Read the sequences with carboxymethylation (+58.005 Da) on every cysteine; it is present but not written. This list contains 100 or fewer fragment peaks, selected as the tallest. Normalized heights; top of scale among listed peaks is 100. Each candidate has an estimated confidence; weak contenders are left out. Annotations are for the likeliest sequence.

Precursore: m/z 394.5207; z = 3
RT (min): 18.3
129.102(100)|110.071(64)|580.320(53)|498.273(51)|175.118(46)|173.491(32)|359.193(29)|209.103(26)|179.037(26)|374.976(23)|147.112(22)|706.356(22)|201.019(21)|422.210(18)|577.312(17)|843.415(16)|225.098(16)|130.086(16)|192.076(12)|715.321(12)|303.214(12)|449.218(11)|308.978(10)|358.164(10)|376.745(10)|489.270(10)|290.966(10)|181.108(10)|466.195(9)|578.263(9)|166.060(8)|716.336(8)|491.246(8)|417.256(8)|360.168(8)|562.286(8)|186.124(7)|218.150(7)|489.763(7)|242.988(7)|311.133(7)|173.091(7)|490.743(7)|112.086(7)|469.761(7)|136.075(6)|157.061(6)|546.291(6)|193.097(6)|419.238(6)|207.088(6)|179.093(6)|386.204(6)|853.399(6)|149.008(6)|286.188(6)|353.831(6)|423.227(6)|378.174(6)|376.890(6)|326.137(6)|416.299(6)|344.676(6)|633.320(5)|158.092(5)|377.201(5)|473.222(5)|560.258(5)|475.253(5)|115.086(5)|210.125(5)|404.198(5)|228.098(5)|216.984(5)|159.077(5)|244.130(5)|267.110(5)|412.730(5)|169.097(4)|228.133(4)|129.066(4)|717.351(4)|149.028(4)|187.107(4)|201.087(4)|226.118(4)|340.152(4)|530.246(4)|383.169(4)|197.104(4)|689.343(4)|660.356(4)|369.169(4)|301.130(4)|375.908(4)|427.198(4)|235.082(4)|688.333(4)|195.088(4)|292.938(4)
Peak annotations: 147.112 y1, 303.214 y2, 416.299 y3, 577.312 y4, 706.356 y5, 843.415 y6, 422.210 y6++, 490.743 y7++, 129.102 y1-H2O, 130.086 y1-NH3, 286.188 y2-NH3, 344.676 y5-H2O++, 110.071 H immonium, 112.086 R-NH3 immonium
Interpretation: NSHHECIRK
Certainty: confident
Modifications: only the fixed ones | Formula: C47H76N18O16S | Intensity explained: 29% | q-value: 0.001 | Taxon: Homo sapiens | Neutral mass: 1180.540 Da | Residues the ladder does not order: N1-S2

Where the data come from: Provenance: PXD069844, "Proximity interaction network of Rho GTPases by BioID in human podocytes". In terms of species, the sample is from Homo sapiens. Recorded for this sample: material: immortalized podocytes, streptavidin pulldown; treatment: BioID bait Rac1; genotype: nucleotide-free mutant. Peptides were generated by digestion with trypsin. The peptides were measured on Orbitrap Fusion.